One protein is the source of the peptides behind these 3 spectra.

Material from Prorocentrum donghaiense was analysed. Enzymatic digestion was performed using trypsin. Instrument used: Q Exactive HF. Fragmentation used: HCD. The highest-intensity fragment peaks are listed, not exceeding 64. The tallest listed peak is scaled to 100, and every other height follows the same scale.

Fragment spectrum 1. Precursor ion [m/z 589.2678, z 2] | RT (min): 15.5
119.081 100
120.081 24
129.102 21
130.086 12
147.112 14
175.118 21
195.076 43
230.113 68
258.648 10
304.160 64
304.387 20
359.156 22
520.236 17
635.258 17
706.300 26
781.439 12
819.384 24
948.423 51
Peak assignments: y1 at 175.12; b2 at 230.11; y2 at 304.16; b3 at 359.16; y4 at 520.24; y5 at 635.26; y6 at 706.30; y7 at 819.38; y8 at 948.42
What it could be: {"TQELADTDER": "99%"}

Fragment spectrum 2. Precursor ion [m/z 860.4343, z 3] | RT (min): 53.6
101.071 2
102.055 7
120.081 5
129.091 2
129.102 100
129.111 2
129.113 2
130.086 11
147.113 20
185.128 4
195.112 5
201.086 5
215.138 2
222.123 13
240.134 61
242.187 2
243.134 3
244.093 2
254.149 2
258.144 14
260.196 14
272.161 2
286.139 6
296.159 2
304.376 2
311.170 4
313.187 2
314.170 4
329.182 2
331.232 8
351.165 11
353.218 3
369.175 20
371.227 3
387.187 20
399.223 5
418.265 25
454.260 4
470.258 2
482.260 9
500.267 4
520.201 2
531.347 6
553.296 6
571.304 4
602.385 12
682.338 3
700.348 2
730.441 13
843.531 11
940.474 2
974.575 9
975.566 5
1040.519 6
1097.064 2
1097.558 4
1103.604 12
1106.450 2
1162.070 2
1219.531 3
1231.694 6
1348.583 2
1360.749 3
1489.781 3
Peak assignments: immonium Q at 101.07; a1 at 102.06; immonium F at 120.08; y1-H2O at 129.10; y1-NH3 at 130.09; y1 at 147.11; int. LA at 185.13; int. AE at 201.09; int. EL-CO at 215.14; b2-H2O at 240.13; y2-H2O at 242.19; int. EL at 243.13; int. NE at 244.09; int. ALS-H2O at 254.15; b2 at 258.14; y2 at 260.20; int. ALS at 272.16; int. ELA-H2O at 296.16; int. LQA at 313.19; int. ELA at 314.17; y3 at 331.23; int. KEL-H2O at 353.22; b3-H2O at 369.18; int. KEL at 371.23; b3 at 387.19; y4 at 418.27; b4-H2O at 482.26; b4 at 500.27; int. EFNE at 520.20; y5 at 531.35; b5-H2O at 553.30; b5 at 571.30; y6 at 602.39; b6-H2O at 682.34; b6 at 700.35; y7 at 730.44; y8 at 843.53; y16++ at 940.47; y9 at 974.58; y18++ at 1040.52; y19++ at 1097.06; y19++ M+1 at 1097.56; y10 at 1103.60; b10 at 1219.53; y11 at 1231.69; b11 at 1348.58; y12 at 1360.75; y13 at 1489.78
What it could be: {"EKELAEFNEEEKEMLQALSALK": "99%"}

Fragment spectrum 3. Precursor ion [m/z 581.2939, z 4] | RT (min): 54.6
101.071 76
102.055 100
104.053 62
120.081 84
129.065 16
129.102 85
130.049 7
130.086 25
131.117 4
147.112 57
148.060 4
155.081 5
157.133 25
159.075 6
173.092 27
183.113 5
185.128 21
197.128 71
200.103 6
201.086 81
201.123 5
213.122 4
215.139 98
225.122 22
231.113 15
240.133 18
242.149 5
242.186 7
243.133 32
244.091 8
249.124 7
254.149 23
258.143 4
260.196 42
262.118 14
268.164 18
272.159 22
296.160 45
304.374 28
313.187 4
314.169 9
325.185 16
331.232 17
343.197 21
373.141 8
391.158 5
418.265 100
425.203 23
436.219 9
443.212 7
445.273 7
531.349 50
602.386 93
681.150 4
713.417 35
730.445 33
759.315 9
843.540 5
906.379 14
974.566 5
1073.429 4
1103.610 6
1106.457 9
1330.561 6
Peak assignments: immonium Q at 101.07; a1 at 102.06; immonium M at 104.05; immonium F at 120.08; y1-H2O at 129.10; y1-NH3 at 130.09; y1 at 147.11; int. LA-CO at 157.13; int. SA at 159.08; int. AE-CO at 173.09; int. LA at 185.13; int. QA at 200.10; int. AE at 201.09; y4-NH3++ at 201.12; a2 at 215.14; b2-H2O at 225.12; int. EK-H2O at 240.13; int. LQ at 242.15; y2-H2O at 242.19; b2 at 243.13; int. NE at 244.09; int. ALS-H2O at 254.15; int. EK at 258.14; y2 at 260.20; int. FN at 262.12; int. ALS at 272.16; b3-H2O at 296.16; int. LQA at 313.19; b3 at 314.17; y3 at 331.23; int. ALSA at 343.20; int. EFN at 391.16; y4 at 418.27; b4-H2O at 425.20; b4 at 443.21; y5 at 531.35; y6 at 602.39; y7-NH3 at 713.42; y7 at 730.45; y9 at 974.57; b9-H2O at 1073.43; y10 at 1103.61
What it could be: {"ELAEFNEEEKEMLQALSALK": "99%"}

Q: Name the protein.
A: Uncharacterized protein (PCOR1329_LOCUS51777, A0ABN9UUY1, Prorocentrum cordatum).

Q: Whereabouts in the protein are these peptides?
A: EKELAEFNEEEKEMLQALSALK (124-145), ELAEFNEEEKEMLQALSALK (126-145), TQELADTDER (264-273).

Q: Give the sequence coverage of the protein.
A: 8%, that is 32 of 379 residues.